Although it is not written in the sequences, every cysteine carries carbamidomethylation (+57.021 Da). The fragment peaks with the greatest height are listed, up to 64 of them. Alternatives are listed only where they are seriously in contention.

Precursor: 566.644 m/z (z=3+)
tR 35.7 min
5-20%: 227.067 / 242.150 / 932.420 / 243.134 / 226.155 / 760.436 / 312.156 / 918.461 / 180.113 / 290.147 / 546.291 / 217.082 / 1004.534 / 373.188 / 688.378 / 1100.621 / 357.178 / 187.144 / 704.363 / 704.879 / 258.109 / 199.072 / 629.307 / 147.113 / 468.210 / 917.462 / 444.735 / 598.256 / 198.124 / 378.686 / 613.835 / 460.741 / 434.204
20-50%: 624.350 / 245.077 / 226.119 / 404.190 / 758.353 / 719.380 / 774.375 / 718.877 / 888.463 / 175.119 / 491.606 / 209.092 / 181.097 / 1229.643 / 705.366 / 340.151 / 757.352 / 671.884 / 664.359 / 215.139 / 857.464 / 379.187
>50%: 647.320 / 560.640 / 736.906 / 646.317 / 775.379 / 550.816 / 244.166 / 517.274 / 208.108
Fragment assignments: y1 147.11, y2 244.17, y7 760.44, y10 1100.62, y10^2 550.82, y11^2 624.35, y12^2 688.38, y13^2 736.91, y13^3 491.61, b2 226.12, b11 1229.64, y2-H2O 226.16, b2-H2O 208.11, b2-NH3 209.09, b4-NH3 434.20, b8-H2O^2 460.74, b13-H2O^2 718.88, a2 198.12, p-H2O^3 560.64, internal PQF 373.19, b13-H2O^2 M+1 719.38
Suggested sequence: QPPQFPSRPPPPQPK
Chance of being right: 99%
Explained intensity: 41%
Observed mass: 1696.910 Da
Looks chimeric with: EDLQELNDR/2 at m/z 566.27, with y1 175.12, b2 245.08, y2 290.15, y3 404.19, y4 517.27, y5 646.32, y6 774.38

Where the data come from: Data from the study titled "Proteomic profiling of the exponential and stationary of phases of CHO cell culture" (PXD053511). In terms of species, the sample is from Cricetulus griseus. The sample: strain: CHO-K1GS (non-antibody producing); material: cell pellet; medium: CD FortiCHO with 4 mM L-glutamine; treatment: cycloheximide before harvest; dose: 100 µg/ml for 5 min; time: 96 h (exponential phase). The digestion used trypsin. The instrument in this experiment was Orbitrap Eclipse; ions were fragmented by HCD.